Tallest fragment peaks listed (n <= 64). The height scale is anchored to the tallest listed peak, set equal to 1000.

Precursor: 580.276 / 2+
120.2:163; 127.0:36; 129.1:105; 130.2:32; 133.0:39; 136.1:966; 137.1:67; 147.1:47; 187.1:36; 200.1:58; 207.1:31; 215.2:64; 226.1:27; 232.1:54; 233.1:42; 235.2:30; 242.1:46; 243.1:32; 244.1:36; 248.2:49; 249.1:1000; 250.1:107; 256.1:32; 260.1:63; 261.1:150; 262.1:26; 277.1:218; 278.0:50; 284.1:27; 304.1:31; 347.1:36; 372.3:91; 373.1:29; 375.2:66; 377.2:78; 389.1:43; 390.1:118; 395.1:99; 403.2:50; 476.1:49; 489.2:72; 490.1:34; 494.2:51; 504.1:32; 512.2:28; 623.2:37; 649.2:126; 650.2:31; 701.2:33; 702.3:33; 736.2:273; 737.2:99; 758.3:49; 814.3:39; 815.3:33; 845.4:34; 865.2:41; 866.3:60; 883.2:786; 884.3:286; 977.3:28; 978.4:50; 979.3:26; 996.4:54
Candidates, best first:
* YIFSC[+57.0215]VENK | 99%
Share of listed intensity explained: 55%
Cleavages seen: 7 of 8
Observed mass: 1158.537 Da
Residues the ladder does not order: Y1-I2
Fragment assignments: Imm-F = 120.2 | y1-H2O = 129.1 | y1 = 147.1 | y2-NH3 = 244.1 | a2 = 249.1 | y2 = 261.1 | b2 = 277.1 | y3 = 390.1 | y4 = 489.2 | y5 = 649.2 | y5 M+1 = 650.2 | y6 = 736.2 | y6 M+1 = 737.2 | y7-H2O = 865.2 | y7-NH3 = 866.3 | y7 = 883.2 | y7 M+1 = 884.3 | y8-H2O = 978.4 | y8-H2O M+1 = 979.3

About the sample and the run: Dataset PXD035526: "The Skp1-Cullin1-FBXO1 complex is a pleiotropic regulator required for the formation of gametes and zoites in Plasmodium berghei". Organism of origin: Plasmodium berghei anka. Experimental condition: strain: ANKA; extract: anti-HA co-immunoprecipitation. Fragment tolerance: 0.5 m/z.